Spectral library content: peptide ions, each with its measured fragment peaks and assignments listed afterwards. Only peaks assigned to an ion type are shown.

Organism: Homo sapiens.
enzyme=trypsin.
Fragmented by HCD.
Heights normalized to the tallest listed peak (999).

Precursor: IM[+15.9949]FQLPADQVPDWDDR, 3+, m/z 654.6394
• 101.071/173 [immonium Q]
• 120.081/541 [immonium F]
• 141.102/97 [internal PA-CO]
• 159.092/265 [immonium W]
• 169.098/155 [internal PA]
• 175.119/625 [y1]
• 185.092/98 [internal PD-CO]
• 213.087/151 [internal PD]
• 244.094/145 [internal DQ]
• 261.127/231 [b2]
• 276.133/104 [internal FQ]
• 284.124/366 [internal PAD]
• 290.146/641 [y2]
• 402.170/175 [y6^2+]
• 412.183/273 [internal PADQ]
• 423.169/162 [internal M[+15.9949]FQ]
• 536.253/340 [b4]
• 591.252/522 [y4]
• 649.338/361 [b5]
• 706.279/207 [y5]
• 803.331/999 [y6]
Confidence in the match: secure